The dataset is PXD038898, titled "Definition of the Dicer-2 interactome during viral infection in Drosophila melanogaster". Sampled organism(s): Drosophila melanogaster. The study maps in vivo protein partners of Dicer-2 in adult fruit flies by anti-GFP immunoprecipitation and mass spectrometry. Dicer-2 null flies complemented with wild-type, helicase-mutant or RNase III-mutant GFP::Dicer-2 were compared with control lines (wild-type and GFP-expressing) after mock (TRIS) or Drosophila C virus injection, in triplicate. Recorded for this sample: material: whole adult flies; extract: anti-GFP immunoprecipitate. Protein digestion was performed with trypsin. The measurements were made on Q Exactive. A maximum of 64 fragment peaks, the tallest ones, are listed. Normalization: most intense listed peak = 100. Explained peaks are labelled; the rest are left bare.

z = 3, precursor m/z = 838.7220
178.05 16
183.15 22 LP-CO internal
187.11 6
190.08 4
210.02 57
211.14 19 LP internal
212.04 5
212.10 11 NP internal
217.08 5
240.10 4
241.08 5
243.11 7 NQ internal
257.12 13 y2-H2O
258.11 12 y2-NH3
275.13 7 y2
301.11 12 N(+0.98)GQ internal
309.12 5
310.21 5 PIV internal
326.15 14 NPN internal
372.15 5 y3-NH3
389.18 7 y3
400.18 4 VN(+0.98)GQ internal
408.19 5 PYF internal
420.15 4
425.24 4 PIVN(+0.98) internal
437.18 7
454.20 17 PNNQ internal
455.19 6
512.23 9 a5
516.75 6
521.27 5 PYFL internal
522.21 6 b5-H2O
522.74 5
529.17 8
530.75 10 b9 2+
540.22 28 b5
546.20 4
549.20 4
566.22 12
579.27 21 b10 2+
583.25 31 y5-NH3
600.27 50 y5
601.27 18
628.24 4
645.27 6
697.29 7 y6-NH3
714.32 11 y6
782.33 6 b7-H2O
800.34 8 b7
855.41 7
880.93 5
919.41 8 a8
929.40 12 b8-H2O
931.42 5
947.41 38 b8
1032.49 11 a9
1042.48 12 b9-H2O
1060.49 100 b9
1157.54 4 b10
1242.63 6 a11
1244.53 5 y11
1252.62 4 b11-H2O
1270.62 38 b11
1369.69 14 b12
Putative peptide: EAMAHPYFLPIVN(+0.98)GQMNPNNQQ (very likely); else EAMAHPYFLPIVNGQ(+0.98)MNPNNQQ (long shot)
Mods: deamidation on N13
Mass error: -1.0 ppm
Backbone bonds with an ion: 11 of 21
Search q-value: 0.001
From protein: Casein kinase II subunit alpha (CkIIalpha, P08181)
Species: Drosophila melanogaster
Observed mass: 2513.144 Da